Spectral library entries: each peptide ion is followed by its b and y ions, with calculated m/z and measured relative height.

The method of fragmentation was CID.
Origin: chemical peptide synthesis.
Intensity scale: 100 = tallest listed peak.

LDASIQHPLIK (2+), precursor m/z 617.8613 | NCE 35
<peaks>
#1 229.118: 7 b2
#2 260.197: 4 y2
#3 300.155: 3 b3
#4 368.229: 1 y6 2+
#5 373.281: 4 y3
#6 387.187: 5 b4
#7 424.771: 4 y7 2+
#8 468.287: 12 y8 2+
#9 470.334: 48 y4
#10 488.267: 1 b9 2+
#11 500.271: 5 b5
#12 503.806: 100 y9 2+
#13 544.809: 2 b10 2+
#14 561.319: 22 y10 2+
#15 607.393: 23 y5
#16 628.330: 3 b6
#17 735.451: 42 y6
#18 765.389: 27 b7
#19 848.535: 15 y7
#20 862.442: 2 b8
#21 935.567: 10 y8
#22 975.526: 7 b9
#23 1006.604: 7 y9
#24 1088.610: 19 b10
#25 1121.631: 1 y10
</peaks>

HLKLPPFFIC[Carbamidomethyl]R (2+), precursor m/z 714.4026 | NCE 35
<peaks>
#1 251.150: 21 b2
#2 343.721: 2 b6 2+
#3 379.245: 6 b3
#4 468.742: 3 y7 2+
#5 492.329: 19 b4
#6 589.382: 6 b5
#7 595.302: 1 y4
#8 645.873: 8 y10 2+
#9 686.435: 8 b6
#10 839.423: 2 y6
#11 936.476: 100 y7
#12 1049.560: 24 y8
#13 1177.655: 33 y9
#14 1253.686: 1 b10
</peaks>

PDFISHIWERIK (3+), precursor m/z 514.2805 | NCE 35
<peaks>
#1 213.087: 15 b2
#2 349.169: 15 b6 2+
#3 360.155: 8 b3
#4 366.214: 3 y5 2+
#5 405.711: 7 b7 2+
#6 416.298: 4 y3
#7 422.756: 25 y6 2+
#8 473.239: 2 b4
#9 491.285: 6 y7 2+
#10 498.751: 2 b8 2+
#11 534.801: 27 y8 2+
#12 545.341: 10 y4
#13 560.271: 2 b5
#14 563.272: 2 b9 2+
#15 591.343: 28 y9 2+
#16 641.322: 4 b10 2+
#17 664.877: 66 y10 2+
#18 697.330: 23 b6
#19 697.864: 14 b11 2+
#20 722.391: 100 y11 2+
#21 731.420: 45 y5
#22 810.414: 3 b7
#23 844.504: 9 y6
</peaks>

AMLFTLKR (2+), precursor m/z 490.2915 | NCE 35
<peaks>
#1 175.119: 27 y1
#2 203.085: 27 b2
#3 259.176: 2 y4 2+
#4 303.214: 6 y2
#5 316.169: 16 b3
#6 332.711: 14 y5 2+
#7 389.253: 100 y6 2+
#8 403.236: 2 b7 2+
#9 416.298: 15 y3
#10 454.773: 36 y7 2+
#11 463.237: 7 b4
#12 517.346: 52 y4
#13 564.285: 3 b5
#14 664.414: 85 y5
#15 677.369: 3 b6
#16 777.498: 58 y6
#17 805.464: 2 b7
</peaks>